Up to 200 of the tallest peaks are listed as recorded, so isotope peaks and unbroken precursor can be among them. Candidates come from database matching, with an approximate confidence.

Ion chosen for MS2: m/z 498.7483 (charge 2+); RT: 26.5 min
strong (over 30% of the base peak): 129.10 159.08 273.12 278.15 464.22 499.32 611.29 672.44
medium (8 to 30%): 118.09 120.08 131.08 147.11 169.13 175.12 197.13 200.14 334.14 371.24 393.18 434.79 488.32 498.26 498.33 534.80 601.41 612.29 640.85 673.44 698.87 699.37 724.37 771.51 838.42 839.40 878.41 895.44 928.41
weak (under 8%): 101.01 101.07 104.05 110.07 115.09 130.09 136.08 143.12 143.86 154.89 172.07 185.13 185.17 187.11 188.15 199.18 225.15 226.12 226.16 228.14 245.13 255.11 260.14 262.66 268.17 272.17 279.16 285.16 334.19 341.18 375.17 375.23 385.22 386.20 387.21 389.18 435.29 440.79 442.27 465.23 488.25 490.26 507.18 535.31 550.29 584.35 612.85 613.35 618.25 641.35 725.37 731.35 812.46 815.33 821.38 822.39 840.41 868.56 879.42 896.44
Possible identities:
1) TGNLFADMK | 99%
Modifications: none
Chemical formula: C43H69N11O14S
Precursor mass error: +7.4 ppm
Backbone bonds with an ion: 8 of 8
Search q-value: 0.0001
Precursor neutral mass: 995.482 Da
Stretches of unproven order: none
Assigned peaks: 104.05 is immonium M, 120.08 is immonium F, 129.10 is y1-H2O, 130.09 is y1-NH3, 131.08 is a2, 147.11 is y1, 159.08 is b2, 172.07 is int. GN, 200.14 is int. NL-CO, 228.14 is int. NL, 245.13 is a3, 255.11 is b3-H2O, 260.14 is y2-H2O, 273.12 is b3, 278.15 is y2, 279.16 is y2 13C, 285.16 is int. GNL, 334.14 is int. FAD, 375.17 is y3-H2O, 386.20 is b4, 393.18 is y3, 464.22 is y4, 465.23 is y4 13C, 611.29 is y5, 612.29 is y5 13C, 724.37 is y6, 725.37 is y6 13C, 821.38 is y7-NH3, 822.39 is y7-NH3 13C, 838.42 is y7, 878.41 is y8-NH3, 879.42 is y8-NH3 13C, 895.44 is y8, 896.44 is y8 13C

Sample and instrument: Origin (species): Desulfofundulus sp. TPOSR. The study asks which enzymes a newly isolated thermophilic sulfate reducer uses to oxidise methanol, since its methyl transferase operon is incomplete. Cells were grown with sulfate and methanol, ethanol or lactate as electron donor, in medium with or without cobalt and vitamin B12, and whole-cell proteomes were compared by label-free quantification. Experimental condition: strain: TPOSR (DSM 110707); genome: GCF_011393055.1; material: cells; treatment: lactate (20 mM) as electron donor; time: mid-exponential phase. Digestion enzyme: trypsin. Fragmentation was carried out by HCD, with Orbitrap Exploris 480 as the instrument.